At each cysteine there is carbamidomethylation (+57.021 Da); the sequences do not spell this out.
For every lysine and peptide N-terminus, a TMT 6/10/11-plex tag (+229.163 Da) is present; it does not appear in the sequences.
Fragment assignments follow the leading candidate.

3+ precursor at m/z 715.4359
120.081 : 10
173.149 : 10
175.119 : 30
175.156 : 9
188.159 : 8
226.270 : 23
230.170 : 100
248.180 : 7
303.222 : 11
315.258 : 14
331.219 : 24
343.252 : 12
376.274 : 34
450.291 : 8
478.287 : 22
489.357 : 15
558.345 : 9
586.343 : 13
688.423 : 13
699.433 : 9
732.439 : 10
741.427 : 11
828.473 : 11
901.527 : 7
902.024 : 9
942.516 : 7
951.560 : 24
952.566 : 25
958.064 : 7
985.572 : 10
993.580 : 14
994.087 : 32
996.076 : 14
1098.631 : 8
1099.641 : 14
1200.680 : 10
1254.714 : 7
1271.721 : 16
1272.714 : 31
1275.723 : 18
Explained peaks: y1 (376.274), y2 (489.357), y4 (732.439), y11++ (901.527), b1 (343.252), b3 (586.343), b4 (699.433), b5 (828.473), b6 (942.516), a1 (315.258), a3 (558.345), tag ion (230.170), y11++ M+1 (902.024)
Interpretation: INEIENLKNELK - confident, 99%
PTMs: only the fixed ones
Chemical formula: C87[13C]12H169N20[15N]3O28
Cleavages seen: 8 of 11
Protein match: Centromere-associated protein E (CENPE, Q02224)
Location: 1157-1168
Protein's organism: Homo sapiens
Precursor neutral mass: 2143.286 Da
Residues the ladder does not order: N2-E3, L7-K8, N9-E10

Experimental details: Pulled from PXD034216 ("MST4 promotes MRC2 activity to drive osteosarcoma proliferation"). Source species: Homo sapiens. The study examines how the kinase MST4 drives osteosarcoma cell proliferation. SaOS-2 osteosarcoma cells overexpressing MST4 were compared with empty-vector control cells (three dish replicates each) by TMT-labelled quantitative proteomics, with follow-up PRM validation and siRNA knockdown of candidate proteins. Conditions of this sample: strain: SaOS-2; material: osteosarcoma cells; tmt mix: MST4 overexpression and empty vector control, three replicates each. Proteolytic enzyme: trypsin. Instrument: Orbitrap Fusion, HCD.